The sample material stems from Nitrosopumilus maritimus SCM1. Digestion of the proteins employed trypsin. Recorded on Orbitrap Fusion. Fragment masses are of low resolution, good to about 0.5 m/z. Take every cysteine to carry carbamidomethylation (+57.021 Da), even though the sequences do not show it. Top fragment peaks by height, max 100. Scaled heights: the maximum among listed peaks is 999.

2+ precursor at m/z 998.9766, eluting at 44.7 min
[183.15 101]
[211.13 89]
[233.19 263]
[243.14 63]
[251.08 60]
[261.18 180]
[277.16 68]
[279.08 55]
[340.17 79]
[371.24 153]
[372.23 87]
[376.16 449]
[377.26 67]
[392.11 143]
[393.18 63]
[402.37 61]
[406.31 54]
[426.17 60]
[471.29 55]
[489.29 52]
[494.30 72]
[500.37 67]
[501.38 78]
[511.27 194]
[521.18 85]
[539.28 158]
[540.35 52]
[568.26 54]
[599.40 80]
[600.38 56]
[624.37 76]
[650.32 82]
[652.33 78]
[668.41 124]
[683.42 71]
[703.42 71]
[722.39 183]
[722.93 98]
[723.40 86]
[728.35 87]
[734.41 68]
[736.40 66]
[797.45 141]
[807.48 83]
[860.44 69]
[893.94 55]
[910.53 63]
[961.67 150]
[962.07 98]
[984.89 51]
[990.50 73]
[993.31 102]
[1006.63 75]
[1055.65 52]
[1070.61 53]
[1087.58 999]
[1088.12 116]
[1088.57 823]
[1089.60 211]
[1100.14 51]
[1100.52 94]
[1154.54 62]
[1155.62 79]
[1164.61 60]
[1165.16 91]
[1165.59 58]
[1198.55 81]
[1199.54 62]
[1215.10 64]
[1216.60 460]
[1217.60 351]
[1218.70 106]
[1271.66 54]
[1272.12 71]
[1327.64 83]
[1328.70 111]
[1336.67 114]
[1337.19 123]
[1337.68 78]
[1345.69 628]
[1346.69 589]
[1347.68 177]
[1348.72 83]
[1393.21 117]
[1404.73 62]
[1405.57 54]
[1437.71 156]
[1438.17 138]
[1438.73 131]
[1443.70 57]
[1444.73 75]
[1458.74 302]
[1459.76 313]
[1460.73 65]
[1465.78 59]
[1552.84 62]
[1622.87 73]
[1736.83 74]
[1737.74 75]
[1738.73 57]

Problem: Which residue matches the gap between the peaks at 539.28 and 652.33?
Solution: The spacing of 113.05 matches leucine or isoleucine (L/I), whose residue mass is 113.08.

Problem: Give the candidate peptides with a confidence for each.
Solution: FIDYLEEPMMEVEPVR - near certain

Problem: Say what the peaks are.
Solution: y9+ at 1087.58; y11+ at 1345.69; y11+ iso1 at 1346.69; y10+ at 1216.60; b3+ at 376.16; y10+ iso1 at 1217.60; y12+ iso1 at 1459.76; y12+ at 1458.74; a2+ at 233.19; a4+ at 511.27; b2+ at 261.18; b4+ at 539.28; y3+ at 371.24; y11-NH3+ at 1328.70; y6+ at 728.35; b4-H2O+ at 521.18; y11-H2O+ at 1327.64; y10-H2O+ at 1198.55; y5+ at 599.40; b5+ at 652.33; a5+ at 624.37; y14+ iso1 at 1737.74; y14+ at 1736.83; b3+ iso1 at 377.26; y4+ at 500.37; b2-H2O+ at 243.14; b7+ at 910.53; y9-NH3+ at 1070.61; b4+ iso1 at 540.35

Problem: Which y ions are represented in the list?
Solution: y3, y4, y5, y6, y9, y10, y11, y12 and y14.